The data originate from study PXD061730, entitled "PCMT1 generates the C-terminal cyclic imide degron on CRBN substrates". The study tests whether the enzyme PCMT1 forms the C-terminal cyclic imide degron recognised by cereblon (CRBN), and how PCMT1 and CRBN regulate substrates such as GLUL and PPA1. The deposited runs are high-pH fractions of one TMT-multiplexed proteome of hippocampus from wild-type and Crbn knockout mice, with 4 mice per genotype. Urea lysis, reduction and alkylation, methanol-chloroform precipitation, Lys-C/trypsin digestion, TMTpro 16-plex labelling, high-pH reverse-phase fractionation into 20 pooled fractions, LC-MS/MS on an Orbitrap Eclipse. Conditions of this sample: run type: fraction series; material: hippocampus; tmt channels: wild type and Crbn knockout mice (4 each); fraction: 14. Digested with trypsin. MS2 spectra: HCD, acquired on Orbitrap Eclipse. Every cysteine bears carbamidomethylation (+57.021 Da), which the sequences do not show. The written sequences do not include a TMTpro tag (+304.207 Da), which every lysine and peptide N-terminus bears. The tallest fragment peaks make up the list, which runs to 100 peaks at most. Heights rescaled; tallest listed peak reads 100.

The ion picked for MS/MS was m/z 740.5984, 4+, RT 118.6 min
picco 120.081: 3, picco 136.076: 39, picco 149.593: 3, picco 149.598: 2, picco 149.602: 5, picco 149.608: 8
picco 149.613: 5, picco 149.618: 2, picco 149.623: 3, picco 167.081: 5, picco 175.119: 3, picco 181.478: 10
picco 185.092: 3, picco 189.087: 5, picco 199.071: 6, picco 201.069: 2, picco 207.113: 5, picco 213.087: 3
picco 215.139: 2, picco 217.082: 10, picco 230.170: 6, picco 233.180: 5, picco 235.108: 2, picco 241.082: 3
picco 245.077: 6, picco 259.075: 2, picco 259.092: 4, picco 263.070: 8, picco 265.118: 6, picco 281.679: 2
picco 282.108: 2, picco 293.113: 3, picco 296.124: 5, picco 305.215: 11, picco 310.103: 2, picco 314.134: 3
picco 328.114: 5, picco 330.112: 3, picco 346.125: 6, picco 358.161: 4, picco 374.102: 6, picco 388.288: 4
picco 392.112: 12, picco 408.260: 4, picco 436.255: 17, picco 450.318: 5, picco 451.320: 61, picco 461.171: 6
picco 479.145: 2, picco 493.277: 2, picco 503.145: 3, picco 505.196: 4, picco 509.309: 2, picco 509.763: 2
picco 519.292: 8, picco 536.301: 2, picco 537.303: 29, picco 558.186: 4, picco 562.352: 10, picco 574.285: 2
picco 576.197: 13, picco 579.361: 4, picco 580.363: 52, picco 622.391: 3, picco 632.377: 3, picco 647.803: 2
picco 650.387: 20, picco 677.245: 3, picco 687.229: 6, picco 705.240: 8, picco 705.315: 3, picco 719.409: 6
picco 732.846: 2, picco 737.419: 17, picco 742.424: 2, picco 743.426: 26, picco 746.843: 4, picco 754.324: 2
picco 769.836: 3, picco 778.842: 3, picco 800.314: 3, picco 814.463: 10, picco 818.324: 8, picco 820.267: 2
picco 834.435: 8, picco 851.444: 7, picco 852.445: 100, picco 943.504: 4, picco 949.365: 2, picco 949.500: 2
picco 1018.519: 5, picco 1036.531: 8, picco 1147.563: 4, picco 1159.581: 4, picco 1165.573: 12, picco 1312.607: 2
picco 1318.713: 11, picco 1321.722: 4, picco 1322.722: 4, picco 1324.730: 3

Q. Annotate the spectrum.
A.
136.076  Y immonium
167.081  int PS-H2O
185.092  int PS
189.087  int SE-CO
199.071  int SE-H2O
207.113  int AY-CO
213.087  int DP
215.139  int TL
217.082  int SE
235.108  int AY
241.082  int EE-H2O
245.077  int DE
259.092  int EE
263.070  int M[Oxidation]D
265.118  int YE-CO
281.679  y2-H2O²⁺
293.113  int YE
296.124  int PSE-H2O
305.215  intact tag
314.134  int PSE
328.114  int SEE-H2O
346.125  int SEE
358.161  int DEL
374.102  int EM[Oxidation]D-H2O
392.112  int EM[Oxidation]D
408.260  a1
436.255  b1
451.320  y1
461.171  int PSEM[Oxidation]
479.145  int SEM[Oxidation]D
505.196  int M[Oxidation]DEL
509.309  a2
519.292  b2-H2O
537.303  b2
562.352  y2-H2O
576.197  int PSEM[Oxidation]D
580.363  y2
622.391  a3
632.377  b3-H2O
650.387  b3
705.240  int PSEM[Oxidation]DE
719.409  b4-H2O
737.419  b4
743.426  y3
814.463  y4
834.435  b5-H2O
852.445  b5
943.504  y5
949.500  b6
1018.519  b7-H2O
1036.531  b7
1147.563  b8-H2O
1159.581  y7
1165.573  b8
1312.607  b9

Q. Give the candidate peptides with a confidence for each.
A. MTLSDPSEM[Oxidation]DELMSEEAYEK
Estimated confidence: fairly high, 90%
Lower-ranked matches: MTLSDPSEMDELM[Oxidation]SEEAYEK (very low, 10%)
The peaks do not settle the modification site.

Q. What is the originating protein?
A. Glycine cleavage system H protein, mitochondrial (Gcsh, Q91WK5, Mus musculus), residues 144 to 163.